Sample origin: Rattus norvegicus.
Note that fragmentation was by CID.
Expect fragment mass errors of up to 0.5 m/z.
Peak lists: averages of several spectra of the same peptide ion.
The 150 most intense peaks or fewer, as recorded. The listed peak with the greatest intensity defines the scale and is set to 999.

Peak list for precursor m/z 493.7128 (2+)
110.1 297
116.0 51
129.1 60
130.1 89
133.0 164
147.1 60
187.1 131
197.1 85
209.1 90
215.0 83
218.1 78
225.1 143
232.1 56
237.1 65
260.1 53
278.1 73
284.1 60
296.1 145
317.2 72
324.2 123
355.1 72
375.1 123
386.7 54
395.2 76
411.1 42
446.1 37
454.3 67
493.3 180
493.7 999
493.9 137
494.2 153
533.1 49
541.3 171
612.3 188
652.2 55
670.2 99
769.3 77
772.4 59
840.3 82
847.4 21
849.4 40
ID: C[Pyro-carbamidomethyl]AC[Carbamidomethyl]ASHVAK 99%
Monoisotopic mass: 985.4110 Da
Backbone bonds with an ion: 7 of 8
Protein: Drebrin (Dbn1, Q07266)
Residues: 96-104
Organism: Rattus norvegicus
Order not fixed by the main ion series: C1-A2
What each peak is:
m/z 110.1: Imm-H
m/z 612.3: y6
m/z 541.3: y5
m/z 187.1: a2
m/z 375.1: b3
m/z 670.2: b6
m/z 130.1: y1-NH3
m/z 197.1: b2-H2O
m/z 215.0: b2
m/z 840.3: b8
m/z 218.1: y2
m/z 769.3: b7
m/z 317.2: y3
m/z 454.3: y4
m/z 129.1: y1-H2O
m/z 147.1: y1
m/z 772.4: y7
m/z 652.2: b6-H2O
m/z 386.7: y7++
m/z 116.0: a1
m/z 533.1: b5
m/z 446.1: b4